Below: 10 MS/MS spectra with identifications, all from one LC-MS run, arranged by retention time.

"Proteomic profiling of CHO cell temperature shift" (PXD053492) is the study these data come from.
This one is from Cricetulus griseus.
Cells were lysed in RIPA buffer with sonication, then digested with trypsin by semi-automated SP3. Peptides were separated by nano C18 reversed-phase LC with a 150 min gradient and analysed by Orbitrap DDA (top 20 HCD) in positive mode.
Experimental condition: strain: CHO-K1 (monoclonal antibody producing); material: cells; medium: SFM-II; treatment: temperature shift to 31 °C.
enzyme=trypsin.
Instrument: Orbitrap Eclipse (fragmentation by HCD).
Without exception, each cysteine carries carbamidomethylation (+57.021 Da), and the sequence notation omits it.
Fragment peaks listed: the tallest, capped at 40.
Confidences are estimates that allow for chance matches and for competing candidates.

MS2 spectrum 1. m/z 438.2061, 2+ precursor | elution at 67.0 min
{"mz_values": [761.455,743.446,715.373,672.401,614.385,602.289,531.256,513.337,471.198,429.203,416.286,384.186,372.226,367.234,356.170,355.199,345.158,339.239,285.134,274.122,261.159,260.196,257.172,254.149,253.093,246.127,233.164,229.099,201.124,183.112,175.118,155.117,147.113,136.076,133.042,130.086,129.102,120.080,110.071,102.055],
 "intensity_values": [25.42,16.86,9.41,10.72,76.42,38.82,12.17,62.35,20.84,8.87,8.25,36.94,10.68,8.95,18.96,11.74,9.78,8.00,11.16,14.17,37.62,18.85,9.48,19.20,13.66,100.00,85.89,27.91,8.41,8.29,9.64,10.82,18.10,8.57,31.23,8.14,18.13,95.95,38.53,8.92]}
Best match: CLAFHDI 90%
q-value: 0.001
What each peak is: [(246.127, "a2"), (120.080, "imm F"), (602.289, "y5"), (110.071, "imm H"), (384.186, "y3"), (133.042, "a1"), (471.198, "int. AFHD"), (356.170, "int. AFH"), (274.122, "b2"), (531.256, "y4"), (345.158, "b3"), (715.373, "y6"), (429.203, "p-H2O²⁺")]

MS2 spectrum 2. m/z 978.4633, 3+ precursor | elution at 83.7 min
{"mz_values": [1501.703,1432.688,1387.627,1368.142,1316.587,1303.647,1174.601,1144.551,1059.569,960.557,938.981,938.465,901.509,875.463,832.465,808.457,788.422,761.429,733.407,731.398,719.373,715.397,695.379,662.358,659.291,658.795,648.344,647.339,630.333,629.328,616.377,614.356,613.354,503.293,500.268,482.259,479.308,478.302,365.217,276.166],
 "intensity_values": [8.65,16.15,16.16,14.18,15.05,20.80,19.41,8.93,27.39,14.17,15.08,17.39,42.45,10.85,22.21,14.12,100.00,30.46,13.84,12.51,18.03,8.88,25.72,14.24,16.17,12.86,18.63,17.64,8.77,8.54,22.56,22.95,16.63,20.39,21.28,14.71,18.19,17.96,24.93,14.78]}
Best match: VVVDSEEKEEGDALEEDGTLGDIQVTR with an M+1 precursor 99%
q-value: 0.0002
What each peak is: [(788.422, "y7"), (901.509, "y8"), (1059.569, "y10"), (616.377, "y5"), (500.268, "b5"), (1303.647, "y12"), (503.293, "y4"), (1174.601, "y11"), (1387.627, "b13"), (1432.688, "y13"), (1316.587, "b12"), (276.166, "y2"), (482.259, "b5-H2O"), (658.795, "b12²⁺"), (731.398, "y6"), (1144.551, "b10")]

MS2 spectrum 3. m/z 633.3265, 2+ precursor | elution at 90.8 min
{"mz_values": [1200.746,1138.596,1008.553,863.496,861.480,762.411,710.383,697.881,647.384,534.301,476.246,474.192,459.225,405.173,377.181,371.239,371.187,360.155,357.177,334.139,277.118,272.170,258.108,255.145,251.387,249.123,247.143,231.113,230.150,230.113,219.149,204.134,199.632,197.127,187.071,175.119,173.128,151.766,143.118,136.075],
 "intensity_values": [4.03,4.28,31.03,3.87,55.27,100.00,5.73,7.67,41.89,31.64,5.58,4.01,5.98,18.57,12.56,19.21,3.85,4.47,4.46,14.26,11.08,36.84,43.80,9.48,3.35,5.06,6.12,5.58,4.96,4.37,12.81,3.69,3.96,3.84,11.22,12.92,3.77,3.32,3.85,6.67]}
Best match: AGEFVDLYVPR 99%
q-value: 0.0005
What each peak is: [(762.411, "y6"), (861.480, "y7"), (258.108, "b3"), (647.384, "y5"), (272.170, "y2"), (534.301, "y4"), (1008.553, "y8"), (371.239, "y3"), (405.173, "b4"), (334.139, "int. GEF"), (175.119, "y1"), (219.149, "int. FV-CO"), (377.181, "a4"), (187.071, "int. GE"), (277.118, "int. EF"), (255.145, "y2-NH3"), (136.075, "imm Y"), (247.143, "int. FV"), (249.123, "int. EF-CO"), (230.113, "a3"), (197.127, "int. VP")]

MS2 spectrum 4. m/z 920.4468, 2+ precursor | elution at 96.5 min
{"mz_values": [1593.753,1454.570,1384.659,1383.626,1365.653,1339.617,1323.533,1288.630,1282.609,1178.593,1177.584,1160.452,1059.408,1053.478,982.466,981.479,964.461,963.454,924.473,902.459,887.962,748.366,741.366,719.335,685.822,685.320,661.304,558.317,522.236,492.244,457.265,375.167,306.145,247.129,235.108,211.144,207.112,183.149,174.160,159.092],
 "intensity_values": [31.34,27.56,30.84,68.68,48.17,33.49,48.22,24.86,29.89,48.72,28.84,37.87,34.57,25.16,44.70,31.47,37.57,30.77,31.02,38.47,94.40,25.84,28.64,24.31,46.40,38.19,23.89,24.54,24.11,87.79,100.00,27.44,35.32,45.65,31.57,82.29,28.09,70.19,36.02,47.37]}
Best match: AAYSFYNVHTQTPLLD 90%
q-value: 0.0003
What each peak is: [(457.265, "y4"), (1383.626, "b12"), (247.129, "y2"), (306.145, "b3"), (1593.753, "b14"), (924.473, "y8"), (1282.609, "b11"), (375.167, "b4-H2O"), (1053.478, "b9"), (558.317, "y5"), (522.236, "b5-H2O")]

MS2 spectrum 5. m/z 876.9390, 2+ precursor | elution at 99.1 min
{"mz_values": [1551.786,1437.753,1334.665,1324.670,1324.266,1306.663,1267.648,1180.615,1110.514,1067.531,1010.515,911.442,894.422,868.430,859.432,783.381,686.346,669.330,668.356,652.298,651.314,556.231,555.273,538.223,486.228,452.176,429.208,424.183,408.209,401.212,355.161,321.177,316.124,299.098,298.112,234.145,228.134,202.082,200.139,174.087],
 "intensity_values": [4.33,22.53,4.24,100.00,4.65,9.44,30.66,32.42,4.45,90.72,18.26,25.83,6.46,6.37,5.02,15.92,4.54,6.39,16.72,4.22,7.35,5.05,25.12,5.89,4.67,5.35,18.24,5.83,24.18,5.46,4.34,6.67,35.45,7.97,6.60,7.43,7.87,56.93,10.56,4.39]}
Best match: NSNLGSLGVQDLFSSSK 99%
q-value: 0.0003
What each peak is: [(1324.670, "y13"), (1067.531, "y10"), (202.082, "b2"), (316.124, "b3"), (1180.615, "y11"), (1267.648, "y12"), (911.442, "y8"), (555.273, "y5"), (408.209, "y4"), (1437.753, "y14"), (1010.515, "y9"), (429.208, "b4"), (668.356, "y6"), (783.381, "y7"), (200.139, "int. NL-CO"), (1306.663, "y13-H2O"), (299.098, "b3-NH3"), (228.134, "int. NL"), (234.145, "y2"), (321.177, "y3"), (298.112, "b3-H2O"), (894.422, "y8-NH3"), (868.430, "p-NH3²⁺"), (401.212, "a4"), (556.231, "b6-NH3"), (486.228, "b5"), (686.346, "b7"), (174.087, "a2"), (1551.786, "y15")]

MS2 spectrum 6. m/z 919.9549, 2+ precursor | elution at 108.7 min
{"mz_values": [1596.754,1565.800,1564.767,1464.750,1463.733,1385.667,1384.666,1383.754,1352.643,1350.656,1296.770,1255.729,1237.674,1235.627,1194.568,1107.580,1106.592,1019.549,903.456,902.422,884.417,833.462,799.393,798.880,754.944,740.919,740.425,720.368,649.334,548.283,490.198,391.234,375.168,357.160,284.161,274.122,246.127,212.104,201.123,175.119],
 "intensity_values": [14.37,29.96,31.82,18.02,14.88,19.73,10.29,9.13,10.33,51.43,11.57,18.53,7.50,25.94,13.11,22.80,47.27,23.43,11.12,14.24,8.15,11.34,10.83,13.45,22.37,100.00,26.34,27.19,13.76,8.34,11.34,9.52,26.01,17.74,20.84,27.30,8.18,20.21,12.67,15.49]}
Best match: LCTLDESVSLATMIER with an M+1 precursor 99%
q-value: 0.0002
What each peak is: [(1350.656, "y12"), (1106.592, "y10"), (1564.767, "y14"), (274.122, "b2"), (720.368, "y6"), (375.168, "b3"), (1235.627, "y11"), (1019.549, "y9"), (357.160, "b3-H2O"), (175.119, "y1"), (1463.733, "y13"), (649.334, "y5"), (201.123, "int. SL"), (490.198, "int. CTLD"), (833.462, "y7"), (903.456, "y8-NH3"), (548.283, "y4"), (246.127, "a2")]

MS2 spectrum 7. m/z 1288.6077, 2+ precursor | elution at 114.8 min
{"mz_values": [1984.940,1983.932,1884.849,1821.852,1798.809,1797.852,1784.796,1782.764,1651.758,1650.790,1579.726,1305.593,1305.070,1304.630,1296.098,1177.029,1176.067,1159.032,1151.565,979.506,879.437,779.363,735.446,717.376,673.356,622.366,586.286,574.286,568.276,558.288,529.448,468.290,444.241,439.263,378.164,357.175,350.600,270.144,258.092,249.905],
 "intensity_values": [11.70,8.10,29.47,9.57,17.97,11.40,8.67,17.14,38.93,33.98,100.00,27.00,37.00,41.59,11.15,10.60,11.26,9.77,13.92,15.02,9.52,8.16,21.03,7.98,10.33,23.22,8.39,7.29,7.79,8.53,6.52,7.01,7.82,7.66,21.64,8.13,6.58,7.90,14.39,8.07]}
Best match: YVDLTVSFAPDTDGDEDLPGPPVR with an M+1 precursor 90%
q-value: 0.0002
What each peak is: [(1579.726, "y15"), (1650.790, "y16"), (1884.849, "y18"), (622.366, "y6"), (378.164, "b3"), (735.446, "y7"), (979.506, "y9"), (1151.565, "y11"), (1984.940, "y19 13C"), (1797.852, "y17"), (673.356, "b6-H2O"), (1983.932, "y19"), (574.286, "b5-H2O"), (468.290, "y4")]

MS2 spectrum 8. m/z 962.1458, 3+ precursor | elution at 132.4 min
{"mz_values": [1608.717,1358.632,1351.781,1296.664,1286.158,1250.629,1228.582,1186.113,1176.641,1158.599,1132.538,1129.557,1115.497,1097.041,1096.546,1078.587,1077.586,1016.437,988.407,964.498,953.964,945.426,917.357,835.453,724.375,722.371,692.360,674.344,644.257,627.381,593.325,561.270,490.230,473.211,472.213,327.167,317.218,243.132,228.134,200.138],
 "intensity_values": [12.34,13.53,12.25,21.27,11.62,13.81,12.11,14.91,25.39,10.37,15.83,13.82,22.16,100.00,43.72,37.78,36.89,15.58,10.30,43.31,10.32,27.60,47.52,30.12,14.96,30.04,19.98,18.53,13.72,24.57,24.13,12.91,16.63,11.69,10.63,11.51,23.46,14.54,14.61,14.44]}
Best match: GSVTYIAPPGNYDASDVVLELEFEGIK with an M+1 precursor 85%; or anything else 15%
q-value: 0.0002
What each peak is: [(1097.041, "y20²⁺ 13C"), (1096.546, "y20²⁺"), (964.498, "y8"), (1078.587, "y9 13C"), (1077.586, "y9"), (835.453, "y7"), (722.371, "y6"), (1176.641, "y10"), (593.325, "y5"), (317.218, "y3"), (692.360, "b7"), (674.344, "b7-H2O"), (490.230, "b5-H2O"), (1608.717, "b16"), (327.167, "b4-H2O")]

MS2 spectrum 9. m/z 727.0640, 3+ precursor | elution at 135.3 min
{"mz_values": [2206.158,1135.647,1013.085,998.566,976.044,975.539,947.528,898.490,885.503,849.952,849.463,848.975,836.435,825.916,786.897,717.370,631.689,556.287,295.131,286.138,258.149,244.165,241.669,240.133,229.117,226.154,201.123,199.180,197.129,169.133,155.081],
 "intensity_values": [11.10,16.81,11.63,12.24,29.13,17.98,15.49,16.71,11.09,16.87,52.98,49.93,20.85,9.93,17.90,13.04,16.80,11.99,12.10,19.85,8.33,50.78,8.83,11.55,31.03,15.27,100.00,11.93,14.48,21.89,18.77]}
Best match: DLGPVYEVAVHIADVASVVPK with an M+1 precursor 90%
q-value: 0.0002
What each peak is: [(201.123, "a2"), (244.165, "y2"), (848.975, "y16²⁺"), (229.117, "b2"), (976.044, "y19²⁺ 13C"), (169.133, "int. PV-CO"), (286.138, "b3"), (155.081, "int. GP"), (975.539, "y19²⁺"), (1135.647, "y11"), (631.689, "y18³⁺"), (898.490, "y17²⁺"), (226.154, "y2-H2O"), (197.129, "int. PV"), (885.503, "y9"), (258.149, "a3")]

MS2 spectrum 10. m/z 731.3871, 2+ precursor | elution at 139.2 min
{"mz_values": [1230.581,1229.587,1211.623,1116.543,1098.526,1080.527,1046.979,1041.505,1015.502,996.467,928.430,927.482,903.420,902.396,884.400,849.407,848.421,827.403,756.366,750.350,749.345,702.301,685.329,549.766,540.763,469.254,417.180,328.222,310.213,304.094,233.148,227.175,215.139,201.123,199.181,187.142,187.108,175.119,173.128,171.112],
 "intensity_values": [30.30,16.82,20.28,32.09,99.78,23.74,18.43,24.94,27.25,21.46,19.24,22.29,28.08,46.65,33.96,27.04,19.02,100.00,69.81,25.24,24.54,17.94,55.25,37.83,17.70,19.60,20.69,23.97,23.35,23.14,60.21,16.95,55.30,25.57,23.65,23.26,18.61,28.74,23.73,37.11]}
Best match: GLGTDEESILTLLT 90%
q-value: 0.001
What each peak is: [(1098.526, "b11-H2O"), (233.148, "y2"), (215.139, "y2-H2O"), (902.396, "b9"), (171.112, "b2"), (884.400, "b9-H2O"), (1116.543, "b11"), (1015.502, "b10"), (328.222, "y3-H2O"), (1211.623, "b12-H2O"), (702.301, "b7")]